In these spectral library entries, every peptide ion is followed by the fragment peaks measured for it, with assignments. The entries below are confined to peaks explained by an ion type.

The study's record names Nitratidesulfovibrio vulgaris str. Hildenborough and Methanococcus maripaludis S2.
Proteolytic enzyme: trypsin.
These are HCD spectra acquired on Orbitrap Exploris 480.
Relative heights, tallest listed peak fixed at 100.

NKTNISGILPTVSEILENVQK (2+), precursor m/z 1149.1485
(1356.742,100) (y12)
(941.544,80) (b9)
(828.462,56) (b8)
(1469.825,49) (y13)
(1140.639,38) (p-17^2)
(571.323,37) (b5)
(129.102,33) (y1-18)
(1726.965,25) (y16)
(243.146,22) (b2)
(488.286,21) (y4)
(658.354,19) (b6)
(730.412,19) (y6)
(617.327,19) (y5)
(1059.568,18) (y9)
(344.193,15) (b3)
(924.525,15) (b9-17)
(275.172,14) (y2)
(226.119,13) (b2-17)
(258.145,13) (y2-17)
(458.234,13) (b4)
(554.296,12) (b5-17)
(811.436,12) (b8-17)
(800.468,11) (a8)
(1239.708,11) (b12+i)
(843.490,9) (y7)
(913.545,9) (a9)
(715.370,9) (b7)
(1140.127,9) (p-18^2)
(641.330,9) (b6-17)
(374.242,8) (y3)
(627.335,8) (int. PTVSEI)
(1238.714,8) (b12)
(441.214,8) (b4-17)
(216.099,8) (int. TN)
How sure: confident, 99%